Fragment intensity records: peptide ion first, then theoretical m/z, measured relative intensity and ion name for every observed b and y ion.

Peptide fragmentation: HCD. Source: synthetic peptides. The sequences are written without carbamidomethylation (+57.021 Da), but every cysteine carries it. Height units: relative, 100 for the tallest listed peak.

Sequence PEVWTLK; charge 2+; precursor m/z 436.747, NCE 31
147.1128 99 y1
227.1026 99 b2
260.1969 45 y2
326.1711 52 b3
361.2445 33 y3
512.2504 9 b4
547.3239 38 y4
613.2980 15 b5
646.3923 94 y5
726.3821 2 b6
775.4349 100 y6

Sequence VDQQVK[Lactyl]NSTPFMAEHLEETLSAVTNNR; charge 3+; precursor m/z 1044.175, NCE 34
175.1190 100 y1
215.1026 24 b2
343.1612 44 b3
471.2198 56 b4
504.2525 40 y4
570.2882 22 b5
603.3209 20 y5
674.3580 24 y6
742.3786 28 y13++
761.3900 42 y7
874.4741 23 y8
975.5218 36 y9
1029.9993 68 y18++
1080.5232 29 y19++
1104.5643 40 y10
1124.0392 24 y20++
1181.0607 49 y21++
1233.6069 78 y11
1281.1187 53 y22++
1330.6528 20 y23++
1346.6910 54 y12
1483.7500 37 y13
1612.7925 29 y14

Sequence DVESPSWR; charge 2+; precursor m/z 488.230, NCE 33
175.1190 83 y1
215.1026 30 b2
273.1452 22 y4++
344.1452 12 b3
361.1983 3 y2
448.2303 7 y3
545.2831 44 y4
632.3151 60 y5
761.3577 100 y6

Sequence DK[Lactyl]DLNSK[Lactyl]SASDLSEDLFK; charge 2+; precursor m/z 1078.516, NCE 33
147.1128 12 y1
294.1812 13 y2
316.1503 44 b2
407.2653 11 y3
431.1772 100 b3
522.2922 18 y4
544.2613 9 b4
651.3348 8 y5
738.3668 22 y6
851.4509 15 y7
966.4778 14 y8
1053.5099 24 y9
1124.5470 18 y10
1211.5790 48 y11
1411.6951 11 y12
1498.7272 17 y13

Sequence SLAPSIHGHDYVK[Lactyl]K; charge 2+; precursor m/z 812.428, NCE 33
147.1128 23 y1
201.1234 75 b2
272.1605 18 b3
347.2289 74 y2
369.2133 4 b4
446.2973 12 y3
456.2453 6 b5
528.2671 21 y8++
584.8091 8 y9++
609.3607 22 y4
639.3173 5 b12++
676.8515 100 y11++
712.3701 28 y12++
724.3876 11 y5
739.3754 7 b13++
763.4097 5 b8
861.4465 14 y6
900.4686 6 b9
918.4680 47 y7
1015.4955 19 b10
1055.5269 54 y8
1168.6110 12 y9
1178.5588 20 b11
1255.6429 14 y10
1277.6273 30 b12
1352.6957 49 y11
1423.7328 9 y12
1477.7434 8 b13

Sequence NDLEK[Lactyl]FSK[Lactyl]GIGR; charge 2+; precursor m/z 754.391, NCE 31
175.1190 37 y1
230.0771 67 b2
232.1404 57 y2
343.1612 55 b3
345.2007 21 y6++
402.2459 55 y4
410.1978 1 b6++
472.2038 17 b4
518.7929 12 y8++
602.3621 15 y5
672.3199 14 b5
689.3940 73 y6
697.3698 3 y11++
819.3883 9 b6
836.4625 100 y7
1036.5786 79 y8
1106.5364 2 b8
1165.6212 68 y9
1276.6420 1 b10
1278.7052 19 y10
1333.6635 2 b11

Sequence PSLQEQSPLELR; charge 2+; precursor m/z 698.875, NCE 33
175.1190 24 y1
185.0921 63 b2
288.2030 33 y2
298.1761 20 b3
417.2456 6 y3
426.2347 21 b4
530.3297 3 y4
550.2908 2 y9++
555.2773 11 b5
606.8328 2 y10++
627.3824 49 y5
650.3488 1 y11++
683.3359 6 b6
714.4145 64 y6
770.3679 4 b7
842.4730 61 y7
971.5156 100 y8
980.5048 2 b9
1099.5742 73 y9
1109.5474 3 b10
1212.6583 34 y10
1222.6313 1 b11
1299.6903 45 y11

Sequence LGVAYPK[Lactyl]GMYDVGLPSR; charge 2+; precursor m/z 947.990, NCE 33
171.1128 17 b2
175.1190 44 y1
270.1812 58 b3
341.2183 26 b4
472.2878 11 y4
529.3093 17 y5
628.3777 45 y6
647.8267 5 y11++
696.3530 21 y12++
743.4046 12 y7
813.4033 6 y14++
989.5125 5 b9
1094.5299 31 y10
1294.6460 37 y11
1391.6987 100 y12
1554.7621 6 y13

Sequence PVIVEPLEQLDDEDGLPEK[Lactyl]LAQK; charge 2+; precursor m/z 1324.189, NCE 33
147.1128 10 y1
197.1284 100 b2
310.2125 87 b3
409.2809 28 b4
459.2926 30 y4
538.3235 23 b5
885.5040 50 y7
1055.6095 28 y9
1170.6365 14 y10

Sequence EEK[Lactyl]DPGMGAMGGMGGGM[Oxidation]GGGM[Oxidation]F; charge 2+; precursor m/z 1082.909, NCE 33
166.0863 25 y1
259.0925 31 b2
313.1216 56 y2
459.2086 100 b3
484.1860 25 y5
574.2355 45 b4
631.2214 37 y6
688.2429 24 y7
745.2643 36 y8
802.2858 66 y9
859.3502 96 b7
916.3717 41 b8
987.4088 77 b9

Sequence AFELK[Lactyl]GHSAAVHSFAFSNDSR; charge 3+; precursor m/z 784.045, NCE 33
175.1190 69 y1
219.1128 71 b2
262.1510 100 y2
348.1554 48 b3
472.2170 11 y8++
491.2209 12 y4
578.2529 17 y5
584.2625 19 y10++
660.8384 15 b12++
704.3544 17 b13++
725.3213 28 y6
796.3584 51 y7
816.8793 14 y15++
845.3900 39 y16++
943.4268 52 y8
945.4481 24 y17++
1001.9901 16 y18++
1013.5051 13 b9
1030.4589 87 y9
1066.5115 12 y19++
1084.5422 25 b10
1167.5178 43 y10
1183.6106 38 b11
1337.6233 15 y12